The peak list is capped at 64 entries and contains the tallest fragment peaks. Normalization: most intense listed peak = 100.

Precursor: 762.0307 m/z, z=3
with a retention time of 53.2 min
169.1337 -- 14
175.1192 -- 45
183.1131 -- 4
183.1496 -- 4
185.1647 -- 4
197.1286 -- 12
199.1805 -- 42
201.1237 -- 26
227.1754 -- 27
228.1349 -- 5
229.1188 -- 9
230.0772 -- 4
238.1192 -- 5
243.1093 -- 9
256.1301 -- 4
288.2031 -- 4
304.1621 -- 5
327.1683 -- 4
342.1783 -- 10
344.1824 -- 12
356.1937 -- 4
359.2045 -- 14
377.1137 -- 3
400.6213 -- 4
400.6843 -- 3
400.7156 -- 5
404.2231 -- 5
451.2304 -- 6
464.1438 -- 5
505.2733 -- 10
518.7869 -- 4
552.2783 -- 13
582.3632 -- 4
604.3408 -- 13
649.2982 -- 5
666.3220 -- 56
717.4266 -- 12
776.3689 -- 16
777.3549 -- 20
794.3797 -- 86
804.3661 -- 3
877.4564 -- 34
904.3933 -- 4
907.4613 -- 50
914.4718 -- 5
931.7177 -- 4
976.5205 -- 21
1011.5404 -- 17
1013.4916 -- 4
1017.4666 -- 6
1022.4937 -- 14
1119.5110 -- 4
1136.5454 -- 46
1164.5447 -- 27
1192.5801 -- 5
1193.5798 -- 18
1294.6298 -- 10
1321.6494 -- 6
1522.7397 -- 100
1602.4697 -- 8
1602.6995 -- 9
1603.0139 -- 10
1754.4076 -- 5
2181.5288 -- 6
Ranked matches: {"IILNQSNMSM(+15.99)NDIQNTFER": 0.85, "IILNQSNM(+15.99)SMNDIQNTFER": 0.10}
Modified residues: oxidation on M10
Formula: C94H154N28O34S2
Theoretical neutral mass: 2283.0624 Da
Error: +3.5 ppm
Explained intensity: 49%
Backbone bonds with an ion: 11 of 18
Peak assignments (top candidate):
* 175.1192 = y1
* 304.1621 = y2
* 451.2304 = y3
* 552.2783 = y4
* 666.3220 = y5
* 794.3797 = y6
* 907.4613 = y7
* 1022.4937 = y8
* 227.1754 = b2
* 582.3632 = b5
* 914.4718 = b8
* 649.2982 = y5-NH3
* 776.3689 = y6-H2O
* 777.3549 = y6-NH3
* 1119.5110 = y9-NH3
* 199.1805 = a2
* 201.1237 = internal DI-CO
* 228.1349 = internal LN
* 229.1188 = internal DI
* 230.0772 = internal ND
* 243.1093 = internal NQ
* 356.1937 = internal LNQ
* 377.1137 = internal M(+15.99)ND
* 464.1438 = internal SM(+15.99)ND

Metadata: Species: Schistosoma mansoni. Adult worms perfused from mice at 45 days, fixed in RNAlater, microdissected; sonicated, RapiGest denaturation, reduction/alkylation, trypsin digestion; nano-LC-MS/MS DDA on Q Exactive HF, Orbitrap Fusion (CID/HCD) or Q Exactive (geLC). The sample: material: esophageal fragment; time: adult, 45 days after mouse infection. The peptides come from proteins digested with trypsin.